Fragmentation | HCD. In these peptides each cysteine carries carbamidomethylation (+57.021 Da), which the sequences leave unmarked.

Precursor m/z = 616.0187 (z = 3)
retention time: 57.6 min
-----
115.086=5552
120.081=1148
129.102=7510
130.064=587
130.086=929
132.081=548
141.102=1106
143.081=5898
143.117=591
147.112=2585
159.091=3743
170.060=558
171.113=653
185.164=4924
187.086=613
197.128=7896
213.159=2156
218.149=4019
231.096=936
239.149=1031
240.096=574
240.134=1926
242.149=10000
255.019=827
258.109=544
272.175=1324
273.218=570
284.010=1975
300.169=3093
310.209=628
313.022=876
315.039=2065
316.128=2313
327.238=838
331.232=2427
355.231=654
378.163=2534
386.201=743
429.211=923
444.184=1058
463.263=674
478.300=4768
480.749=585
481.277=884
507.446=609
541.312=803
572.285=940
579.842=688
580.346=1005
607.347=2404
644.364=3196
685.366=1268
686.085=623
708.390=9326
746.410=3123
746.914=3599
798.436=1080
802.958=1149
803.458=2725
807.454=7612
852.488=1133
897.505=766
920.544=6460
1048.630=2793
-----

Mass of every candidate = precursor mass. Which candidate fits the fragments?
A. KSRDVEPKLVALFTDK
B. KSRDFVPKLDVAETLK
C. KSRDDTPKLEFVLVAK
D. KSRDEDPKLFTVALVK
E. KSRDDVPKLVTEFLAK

Select E (KSRDDVPKLVTEFLAK). Totals of matched b and y ions: 1 for A, 1 for B, 2 for C, 1 for D and 9 for E.

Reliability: confident, 99%
Ions assigned:
ion	m/z
immonium F	120.081
y1-H2O+	129.102
y1-NH3+	130.086
y1+	147.112
y2+	218.149
y3+	331.232
int. TEF	378.163
y4+	478.300
y5+	607.347
y6+	708.390
y7+	807.454
y8+	920.544
y9+	1048.630